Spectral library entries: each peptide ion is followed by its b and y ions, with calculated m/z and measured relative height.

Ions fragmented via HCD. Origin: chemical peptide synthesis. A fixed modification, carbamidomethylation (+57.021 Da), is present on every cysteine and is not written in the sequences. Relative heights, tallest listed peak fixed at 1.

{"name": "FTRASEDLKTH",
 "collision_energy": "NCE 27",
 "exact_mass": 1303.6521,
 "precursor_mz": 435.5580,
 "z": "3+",
 "msms": [[156.0768, 0.30, "y1"], [193.1133, 0.02, "y3++"], [203.1159, 0.01, "b3++"], [238.6344, 0.01, "b4++"], [249.1234, 0.03, "b2"], [249.6554, 1.00, "y4++"], [257.1244, 0.28, "y2"], [282.1505, 0.03, "b5++"], [307.1689, 0.15, "y5++"], [346.6718, 0.04, "b6++"], [371.6901, 0.01, "y6++"], [385.2194, 0.38, "y3"], [404.1852, 0.10, "b7++"], [405.2245, 0.03, "b3"], [415.2061, 0.03, "y7++"], [450.7247, 0.02, "y8++"], [476.2616, 0.04, "b4"], [498.3035, 0.15, "y4"], [524.7747, 0.01, "b9++"], [528.7753, 0.12, "y9++"], [563.2936, 0.13, "b5"], [575.2986, 0.08, "b10++"], [579.2991, 0.55, "y10++"], [613.3304, 0.17, "y5"], [692.3362, 0.16, "b6"], [742.3730, 0.02, "y6"], [807.3632, 0.93, "b7"], [829.4050, 0.01, "y7"], [900.4421, 0.01, "y8"], [920.4472, 0.07, "b8"], [1048.5422, 0.01, "b9"]]}

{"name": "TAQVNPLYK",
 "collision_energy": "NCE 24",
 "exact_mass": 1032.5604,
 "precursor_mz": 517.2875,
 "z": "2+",
 "msms": [[147.1128, 0.26, "y1"], [173.0921, 0.79, "b2"], [301.1506, 0.34, "b3"], [310.1761, 0.16, "y2"], [317.6816, 0.03, "y5++"], [400.2191, 0.15, "b4"], [431.2451, 1.00, "y7++"], [466.7636, 0.20, "y8++"], [514.2620, 0.15, "b5"], [520.3130, 0.31, "y4"], [611.3148, 0.04, "b6"], [634.3559, 0.49, "y5"], [724.3988, 0.04, "b7"], [733.4243, 0.62, "y6"], [861.4828, 0.70, "y7"], [887.4622, 0.06, "b8"], [932.5200, 0.05, "y8"]]}

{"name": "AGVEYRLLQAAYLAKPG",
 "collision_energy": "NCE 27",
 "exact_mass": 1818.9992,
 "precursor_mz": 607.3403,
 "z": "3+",
 "msms": [[129.0659, 0.09, "b2"], [173.0921, 0.76, "y2"], [228.1343, 0.27, "b3"], [243.1577, 0.02, "y5++"], [301.1870, 0.33, "y3"], [324.6894, 0.19, "y6++"], [338.6743, 0.03, "b6++"], [357.1768, 0.11, "b4"], [360.2080, 0.05, "y7++"], [372.2242, 0.49, "y4"], [395.2163, 0.10, "b7++"], [395.7265, 0.03, "y8++"], [451.7584, 0.22, "b8++"], [459.7558, 0.05, "y9++"], [485.3082, 0.62, "y5"], [515.7877, 0.84, "b9++"], [516.2979, 0.34, "y10++"], [520.2402, 0.02, "b5"], [551.3062, 0.90, "b10++"], [586.8248, 0.36, "b11++"], [648.3715, 1.00, "y6"], [650.8904, 0.12, "y12++"], [668.3564, 0.15, "b12++"], [676.3413, 0.11, "b6"], [719.4086, 0.42, "y7"], [724.8984, 0.05, "b13++"], [732.4221, 0.43, "y13++"], [760.4170, 0.04, "b14++"], [789.4254, 0.27, "b7"], [790.4457, 0.47, "y8"], [796.9434, 0.81, "y14++"], [846.4776, 0.11, "y15++"], [874.9883, 0.18, "y16++"], [902.5094, 0.47, "b8"], [918.5043, 0.14, "y9"], [1030.5680, 0.20, "b9"], [1031.5884, 0.10, "y10"], [1101.6051, 0.15, "b10"], [1144.6725, 0.02, "y11"], [1172.6422, 0.30, "b11"], [1335.7056, 0.09, "b12"], [1448.7897, 0.04, "b13"], [1519.8268, 0.06, "b14"]]}

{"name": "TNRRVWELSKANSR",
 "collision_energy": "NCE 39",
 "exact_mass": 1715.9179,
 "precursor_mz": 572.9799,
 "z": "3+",
 "msms": [[175.1190, 1.00, "y1"], [216.0979, 0.09, "b2"], [262.1510, 0.10, "y2"], [264.6537, 0.24, "b4++"], [288.1666, 0.12, "y5++"], [331.6826, 0.10, "y6++"], [376.1939, 0.15, "y3"], [388.2247, 0.07, "y7++"], [447.2310, 0.66, "y4"], [471.7488, 0.23, "b7++"], [528.2909, 0.08, "b8++"], [528.3001, 0.08, "b4"], [571.8069, 0.13, "b9++"], [575.3260, 0.42, "y5"], [635.8544, 0.08, "b10++"], [662.3580, 0.86, "y6"], [673.3704, 0.10, "y11++"], [728.3944, 0.16, "b12++"], [775.4421, 0.36, "y7"], [904.4847, 0.28, "y8"]]}

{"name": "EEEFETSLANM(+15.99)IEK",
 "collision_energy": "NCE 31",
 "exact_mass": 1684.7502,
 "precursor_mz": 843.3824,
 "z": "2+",
 "msms": [[147.1128, 0.16, "y1"], [259.0925, 0.33, "b2"], [276.1554, 0.12, "y2"], [388.1351, 0.42, "b3"], [389.2395, 0.11, "y3"], [535.2035, 0.07, "b4"], [536.2748, 0.14, "y4"], [650.3178, 0.38, "y5"], [721.3549, 0.63, "y6"], [834.4390, 0.50, "y7"], [921.4710, 0.72, "y8"], [1022.5187, 1.00, "y9"], [1151.5613, 0.53, "y10"], [1298.6296, 0.28, "y11"], [1427.6722, 0.08, "y12"]]}

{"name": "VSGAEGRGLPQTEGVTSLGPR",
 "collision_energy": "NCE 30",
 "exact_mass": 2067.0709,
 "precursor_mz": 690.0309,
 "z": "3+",
 "msms": [[175.1190, 0.06, "y1"], [187.1077, 0.38, "b2"], [244.1292, 0.10, "b3"], [272.1717, 0.05, "y2"], [315.1663, 0.06, "b4"], [315.6821, 0.02, "y6++"], [329.1932, 0.21, "y3"], [414.2221, 0.06, "b9++"], [442.2773, 0.12, "y4"], [444.2089, 0.03, "b5"], [462.7485, 0.06, "b10++"], [526.7778, 0.09, "b11++"], [529.3093, 0.25, "y5"], [572.8015, 0.02, "y11++"], [577.3016, 0.14, "b12++"], [621.3279, 0.34, "y12++"], [630.3569, 0.77, "y6"], [641.8229, 0.05, "b13++"], [657.3315, 0.04, "b7"], [670.3337, 0.08, "b14++"], [714.3529, 0.07, "b8"], [729.4254, 0.17, "y7"], [770.3917, 0.02, "b16++"], [786.4468, 1.00, "y8"], [812.9419, 0.30, "y16++"], [827.4370, 0.97, "b9"], [877.4632, 0.32, "y17++"], [912.9818, 0.10, "y18++"], [915.4894, 0.42, "y9"], [924.4897, 0.03, "b10"], [941.4925, 0.97, "y19++"], [985.0085, 0.83, "y20++"], [1016.5371, 0.46, "y10"], [1052.5483, 0.14, "b11"], [1144.5957, 0.05, "y11"], [1153.5961, 0.06, "b12"], [1241.6484, 0.10, "y12"], [1282.6385, 0.02, "b13"], [1339.6600, 0.04, "b14"]]}

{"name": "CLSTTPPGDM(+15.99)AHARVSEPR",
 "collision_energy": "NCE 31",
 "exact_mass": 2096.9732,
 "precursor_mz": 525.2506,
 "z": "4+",
 "msms": [[175.1190, 0.05, "y1"], [272.1717, 0.54, "y2"], [274.1220, 0.25, "b2"], [361.1540, 0.11, "b3"], [407.7301, 0.01, "y7++"], [476.2596, 0.01, "y8++"], [480.2334, 0.22, "y13+++"], [511.7781, 0.05, "y9++"], [512.5843, 1.00, "y14+++"], [563.2494, 0.05, "b5"], [585.2958, 0.10, "y10++"], [671.3201, 0.22, "y12++"], [719.8464, 0.84, "y13++"], [768.3728, 0.30, "y14++"], [818.8967, 0.04, "y15++"]]}

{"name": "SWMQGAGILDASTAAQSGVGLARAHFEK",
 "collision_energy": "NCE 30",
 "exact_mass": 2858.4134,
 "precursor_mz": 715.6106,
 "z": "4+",
 "msms": [[147.1128, 0.15, "y1"], [274.1186, 0.91, "b2"], [405.1591, 0.18, "b3"], [423.2238, 0.07, "y3"], [486.2747, 0.08, "y8++"], [514.7855, 0.06, "y9++"], [533.2177, 0.14, "b4"], [548.2935, 0.07, "y16+++"], [560.2827, 0.07, "y4"], [564.3196, 0.06, "y10++"], [592.8304, 0.17, "y11++"], [631.3198, 0.22, "y5"], [636.3464, 0.32, "y12++"], [639.3256, 0.09, "y19+++"], [700.3757, 0.46, "y13++"], [718.2977, 0.10, "b7"], [735.8942, 1.00, "y14++"], [771.4128, 0.83, "y15++"], [821.9366, 0.60, "y16++"], [831.3818, 0.32, "b8"], [865.4526, 0.70, "y17++"], [900.9712, 0.32, "y18++"], [944.4658, 0.14, "b9"], [958.4847, 0.71, "y19++"], [1015.0267, 0.29, "y20++"]]}

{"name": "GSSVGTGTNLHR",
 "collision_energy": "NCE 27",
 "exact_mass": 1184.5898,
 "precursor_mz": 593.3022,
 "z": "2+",
 "msms": [[145.0608, 0.02, "b2"], [175.1190, 0.11, "y1"], [232.0928, 0.11, "b3"], [312.1779, 0.11, "y2"], [331.1612, 0.06, "b4"], [349.1906, 0.01, "y6++"], [388.1827, 0.02, "b5"], [399.7145, 0.04, "y7++"], [425.2619, 0.04, "y3"], [428.2252, 0.20, "y8++"], [477.7594, 0.23, "y9++"], [489.2303, 0.02, "b6"], [521.2755, 0.24, "y10++"], [539.3049, 0.07, "y4"], [546.2518, 0.01, "b7"], [564.7914, 0.05, "y11++"], [640.3525, 0.08, "y5"], [647.2995, 0.01, "b8"], [697.3740, 0.36, "y6"], [798.4217, 0.24, "y7"], [855.4431, 1.00, "y8"], [874.4265, 0.01, "b10"], [954.5115, 0.08, "y9"], [1011.4854, 0.05, "b11"], [1041.5436, 0.03, "y10"]]}

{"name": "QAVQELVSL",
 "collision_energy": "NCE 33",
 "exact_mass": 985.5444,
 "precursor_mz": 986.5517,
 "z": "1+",
 "msms": [[200.1030, 0.38, "b2"], [219.1339, 0.04, "y2"], [299.1714, 1.00, "b3"], [427.2299, 0.22, "b4"], [556.2725, 0.50, "b5"], [669.3566, 0.36, "b6"], [768.4250, 0.08, "b7"]]}

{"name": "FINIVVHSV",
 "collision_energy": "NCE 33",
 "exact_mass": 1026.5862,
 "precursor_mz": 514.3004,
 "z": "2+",
 "msms": [[118.0863, 0.03, "y1"], [205.1183, 0.05, "y2"], [261.1598, 0.33, "b2"], [327.2027, 0.40, "y6++"], [342.1772, 1.00, "y3"], [375.2027, 0.30, "b3"], [384.2242, 0.01, "y7++"], [441.2456, 0.37, "y4"], [488.2867, 0.04, "b4"], [540.3140, 0.35, "y5"], [587.3552, 0.01, "b5"], [653.3981, 0.17, "y6"], [767.4410, 0.52, "y7"], [880.5251, 0.04, "y8"]]}

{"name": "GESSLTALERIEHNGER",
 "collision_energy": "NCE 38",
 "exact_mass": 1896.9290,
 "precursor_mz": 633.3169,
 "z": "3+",
 "msms": [[175.1190, 0.30, "y1"], [187.0713, 0.50, "b2"], [274.1034, 0.05, "b3"], [304.1616, 0.01, "y2"], [306.6461, 0.01, "y5++"], [361.1354, 0.01, "b4"], [361.1830, 0.05, "y3"], [475.2259, 0.10, "y4"], [505.7599, 0.19, "y8++"], [570.2812, 0.10, "y9++"], [612.2849, 0.23, "y5"], [626.8233, 0.21, "y10++"], [662.3419, 0.45, "y11++"], [712.8657, 1.00, "y12++"], [741.3275, 0.11, "y6"], [769.4077, 0.39, "y13++"], [812.9237, 0.38, "y14++"], [854.4115, 0.12, "y7"], [856.4398, 0.69, "y15++"], [1537.7605, 0.01, "b14"]]}